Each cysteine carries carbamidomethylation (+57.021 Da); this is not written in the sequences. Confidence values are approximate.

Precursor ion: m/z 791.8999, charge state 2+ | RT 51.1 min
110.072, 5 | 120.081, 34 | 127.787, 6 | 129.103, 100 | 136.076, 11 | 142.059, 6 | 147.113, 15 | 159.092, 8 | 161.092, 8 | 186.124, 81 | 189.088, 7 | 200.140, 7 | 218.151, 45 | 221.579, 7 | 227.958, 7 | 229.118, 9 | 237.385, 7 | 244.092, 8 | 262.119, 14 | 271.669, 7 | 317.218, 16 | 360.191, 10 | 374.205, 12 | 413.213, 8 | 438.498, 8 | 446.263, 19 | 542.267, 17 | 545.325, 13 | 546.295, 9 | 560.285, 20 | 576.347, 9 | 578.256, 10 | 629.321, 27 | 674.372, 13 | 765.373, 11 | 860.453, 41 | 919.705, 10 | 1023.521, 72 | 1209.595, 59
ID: TSGKWYWEVEVAK (confident)
Modified residues: none | Molecular formula: C75H107N17O21 | Share of listed intensity explained: 74% | Organism: Homo sapiens
Assigned peaks:
* 129.10 = y1-H2O+
* 136.08 = Imm-Y
* 147.11 = y1+
* 159.09 = Imm-W
* 161.09 = a2+
* 186.12 = int GK
* 189.09 = b2+
* 200.14 = y2-H2O+
* 218.15 = y2+
* 229.12 = int EV
* 317.22 = y3+
* 374.21 = b4+
* 446.26 = y4+
* 542.27 = b5-H2O+
* 545.33 = y5+
* 560.29 = b5+
* 674.37 = y6+
* 860.45 = y7+
* 1023.52 = y8+
* 1209.60 = y9+

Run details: The sample under study is from Homo sapiens. Fragmentation was done with HCD.